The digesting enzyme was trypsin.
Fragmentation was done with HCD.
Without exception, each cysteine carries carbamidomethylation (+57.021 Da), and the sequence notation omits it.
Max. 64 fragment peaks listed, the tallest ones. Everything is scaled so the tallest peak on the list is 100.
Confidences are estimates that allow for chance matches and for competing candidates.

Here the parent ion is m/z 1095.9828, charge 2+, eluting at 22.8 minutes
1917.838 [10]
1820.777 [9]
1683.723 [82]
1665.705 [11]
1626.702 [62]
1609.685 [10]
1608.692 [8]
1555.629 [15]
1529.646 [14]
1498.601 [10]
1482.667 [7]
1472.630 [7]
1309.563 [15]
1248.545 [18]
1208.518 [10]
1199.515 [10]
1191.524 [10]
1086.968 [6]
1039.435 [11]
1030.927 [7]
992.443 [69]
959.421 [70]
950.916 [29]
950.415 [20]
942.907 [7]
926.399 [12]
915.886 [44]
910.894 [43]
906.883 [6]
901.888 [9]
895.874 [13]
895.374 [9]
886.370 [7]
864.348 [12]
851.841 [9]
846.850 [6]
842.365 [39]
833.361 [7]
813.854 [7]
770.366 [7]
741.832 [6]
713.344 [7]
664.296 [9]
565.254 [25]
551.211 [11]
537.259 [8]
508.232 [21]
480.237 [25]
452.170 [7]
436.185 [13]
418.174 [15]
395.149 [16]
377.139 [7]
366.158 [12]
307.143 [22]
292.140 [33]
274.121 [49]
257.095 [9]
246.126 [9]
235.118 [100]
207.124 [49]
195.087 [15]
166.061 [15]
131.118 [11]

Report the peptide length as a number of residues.
Length: 19 residues.

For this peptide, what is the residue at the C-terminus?
It is lysine (K).

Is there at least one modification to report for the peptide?
No modifications to list.

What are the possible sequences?
ICPHGPGYTTDGRDIDECK
Certainty: 99%

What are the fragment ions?
- y(2), 307.14
- y(3), 436.19
- y(4), 551.21
- y(5), 664.30
- y(8), 992.44
- y(10), 1208.52
- y(11), 1309.56
- y(12), 1472.63
- y(13), 1529.65
- y(14), 1626.70
- y(14)++, 813.85
- y(15), 1683.72
- y(15)++, 842.37
- y(16), 1820.78
- y(16)++, 910.89
- y(17), 1917.84
- y(17)++, 959.42
- y(18)++, 1039.44
- b(2), 274.12
- b(4), 508.23
- b(5), 565.25
- b(11), 1199.52
- b(17)++, 942.91
- y(3)-H2O, 418.17
- y(14)-H2O, 1608.69
- y(14)-NH3, 1609.69
- y(15)-H2O, 1665.71
- y(15)-H2O++, 833.36
- y(16)-H2O++, 901.89
- y(17)-H2O++, 950.42
- y(17)-NH3++, 950.92
- y(18)-NH3++, 1030.93
- a(2), 246.13
- a(4), 480.24
- a(5), 537.26
- precursor-H2O++, 1086.97
- int HG, 195.09
- int PH-CO, 207.12
- int PH, 235.12
- int PHG, 292.14
- int CPH, 395.15
- int CPHG, 452.17

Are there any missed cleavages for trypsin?
Yes, 1; the enzyme did not cut after R13.

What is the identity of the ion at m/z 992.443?
m/z 992.443: y(8), the last 8 residues (GRDIDECK), charge 1+.

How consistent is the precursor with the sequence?
Compared with the calculated m/z (1095.9808), the error amounts to +1.8 ppm.

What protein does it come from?
Fibrillin-2 (FBN2, P35556), residues 2436 to 2454.